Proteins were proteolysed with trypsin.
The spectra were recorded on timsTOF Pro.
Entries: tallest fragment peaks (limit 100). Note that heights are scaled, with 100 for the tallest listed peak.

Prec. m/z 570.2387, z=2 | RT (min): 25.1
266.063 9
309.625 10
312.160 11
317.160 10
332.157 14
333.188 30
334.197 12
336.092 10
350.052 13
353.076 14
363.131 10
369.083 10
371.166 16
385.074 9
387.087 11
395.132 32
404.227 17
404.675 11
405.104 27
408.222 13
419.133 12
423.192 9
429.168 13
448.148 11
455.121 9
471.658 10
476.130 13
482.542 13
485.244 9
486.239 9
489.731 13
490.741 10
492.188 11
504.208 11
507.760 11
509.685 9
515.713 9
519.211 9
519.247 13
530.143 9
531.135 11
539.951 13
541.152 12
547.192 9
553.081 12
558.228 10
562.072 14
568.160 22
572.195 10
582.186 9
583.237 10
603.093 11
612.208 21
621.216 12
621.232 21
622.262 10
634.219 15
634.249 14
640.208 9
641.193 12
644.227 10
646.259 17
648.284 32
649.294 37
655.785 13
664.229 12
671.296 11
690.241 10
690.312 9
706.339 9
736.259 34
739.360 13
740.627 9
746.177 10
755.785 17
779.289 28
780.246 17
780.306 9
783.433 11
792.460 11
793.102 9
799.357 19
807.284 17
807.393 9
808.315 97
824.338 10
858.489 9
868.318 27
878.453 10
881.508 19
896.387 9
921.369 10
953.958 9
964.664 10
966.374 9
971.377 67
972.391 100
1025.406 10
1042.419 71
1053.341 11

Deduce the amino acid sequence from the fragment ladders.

The precursor's neutral mass is 1138.463 Da, given m/z 570.2387 and charge 2+.

Here is the y series, read from the C-terminus and starting from water plus a proton (19.018):
y2 333.188: +314.170 = a gap consistent with K + W
y3 404.227: +71.039 = A
y4 519.247: +115.020 = D
y5 648.284: +129.037 = E
y6 808.315: +160.031 = C(+57.02)
y7 971.377: +163.062 = Y
y8 1042.419: +71.042 = A
Remainder from the last y ion to MH+: 97.05 = P

b ions in order from the N-terminus, measured from a proton (1.007):
b? 332.157: +331.150 = an unresolved gap
b? 492.188: +160.031 = C(+57.02)
b? 621.232: +129.044 = E
b? 736.259: +115.027 = D
b? 807.284: +71.025 = A
Delta mass, final b ion to full peptide (MH+ minus water): 314.18 = a gap consistent with K + W

The steps fix PAYC[Carbamidomethyl]EDA<314.170>, where a mass stands for residues that they leave open.

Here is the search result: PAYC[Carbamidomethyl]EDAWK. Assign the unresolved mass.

WK accounts for the 314.170 gap (calc. 314.174).
Whole peptide: calculated 1138.475 Da, measured 1138.463.

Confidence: 99%
Peaks accounted for:
* 332.157 = b3
* 333.188 = y2
* 395.132 = int. AYC[Carbamidomethyl]
* 404.227 = y3
* 404.675 = y6^2
* 405.104 = int. C[Carbamidomethyl]ED
* 492.188 = b4
* 519.247 = y4
* 621.232 = b5
* 648.284 = y5
* 736.259 = b6
* 807.284 = b7
* 808.315 = y6
* 971.377 = y7
* 1025.406 = y8-NH3
* 1042.419 = y8